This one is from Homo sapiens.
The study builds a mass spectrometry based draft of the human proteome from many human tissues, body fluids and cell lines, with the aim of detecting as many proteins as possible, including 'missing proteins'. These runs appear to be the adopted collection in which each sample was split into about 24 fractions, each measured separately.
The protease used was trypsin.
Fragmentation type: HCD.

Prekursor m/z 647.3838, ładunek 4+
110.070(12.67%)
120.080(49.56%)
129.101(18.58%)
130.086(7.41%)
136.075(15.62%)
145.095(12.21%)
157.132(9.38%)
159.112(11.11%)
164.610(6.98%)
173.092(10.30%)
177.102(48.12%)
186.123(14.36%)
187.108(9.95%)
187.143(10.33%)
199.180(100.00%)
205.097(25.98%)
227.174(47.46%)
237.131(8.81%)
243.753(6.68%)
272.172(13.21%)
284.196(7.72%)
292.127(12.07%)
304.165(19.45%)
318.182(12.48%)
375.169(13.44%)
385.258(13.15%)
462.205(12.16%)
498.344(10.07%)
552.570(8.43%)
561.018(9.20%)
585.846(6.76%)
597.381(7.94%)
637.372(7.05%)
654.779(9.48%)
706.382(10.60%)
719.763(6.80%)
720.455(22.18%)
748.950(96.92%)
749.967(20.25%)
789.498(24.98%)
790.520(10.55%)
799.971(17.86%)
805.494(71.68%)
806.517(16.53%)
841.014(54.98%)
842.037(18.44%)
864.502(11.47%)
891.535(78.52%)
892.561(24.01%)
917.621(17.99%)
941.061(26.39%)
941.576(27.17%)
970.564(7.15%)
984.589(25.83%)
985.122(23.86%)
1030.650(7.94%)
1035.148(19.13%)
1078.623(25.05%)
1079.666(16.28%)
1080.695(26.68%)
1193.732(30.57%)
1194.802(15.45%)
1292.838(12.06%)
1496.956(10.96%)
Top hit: IIGFSTSVTALGFVLYKYKLLPR
Probability: 0.99
Other possibilities: none
Precursor mass error: +2.9 ppm; Explained intensity: 66%; Protein: Amine oxidase [flavin-containing] A (MAOA, P21397); Location: 504-526; Species: Homo sapiens
Peak identities:
110.070(12.67%) (?)
120.080(49.56%) (immonium F)
129.101(18.58%) (?)
130.086(7.41%) (?)
136.075(15.62%) (immonium Y)
145.095(12.21%) (internal TA-CO)
157.132(9.38%) (?)
159.112(11.11%) (internal SV-CO)
164.610(6.98%) (?)
173.092(10.30%) (internal TA)
177.102(48.12%) (internal GF-CO)
186.123(14.36%) (?)
187.108(9.95%) (internal SV)
187.143(10.33%) (?)
199.180(100.00%) (a2)
205.097(25.98%) (internal GF)
227.174(47.46%) (b2)
237.131(8.81%) (?)
243.753(6.68%) (?)
272.172(13.21%) (y2)
284.196(7.72%) (b3)
292.127(12.07%) (internal GFS)
304.165(19.45%) (internal GFV)
318.182(12.48%) (internal IGF)
375.169(13.44%) (?)
385.258(13.15%) (y3)
462.205(12.16%) (?)
498.344(10.07%) (y4)
552.570(8.43%) (?)
561.018(9.20%) (y14^3+)
585.846(6.76%) (?)
597.381(7.94%) (y9^2+)
637.372(7.05%) (?)
654.779(9.48%) (?)
706.382(10.60%) (b7)
719.763(6.80%) (?)
720.455(22.18%) (y11^2+)
748.950(96.92%) (y12^2+)
749.967(20.25%) (?)
789.498(24.98%) (y6)
790.520(10.55%) (?)
799.971(17.86%) (?)
805.494(71.68%) (y13^2+)
806.517(16.53%) (?)
841.014(54.98%) (y14^2+)
842.037(18.44%) (?)
864.502(11.47%) (?)
891.535(78.52%) (y15^2+)
892.561(24.01%) (?)
917.621(17.99%) (?)
941.061(26.39%) (y16^2+)
941.576(27.17%) (?)
970.564(7.15%) (?)
984.589(25.83%) (y17^2+)
985.122(23.86%) (?)
1030.650(7.94%) (?)
1035.148(19.13%) (?)
1078.623(25.05%) (y19^2+)
1079.666(16.28%) (?)
1080.695(26.68%) (?)
1193.732(30.57%) (y9)
1194.802(15.45%) (?)
1292.838(12.06%) (?)
1496.956(10.96%) (?)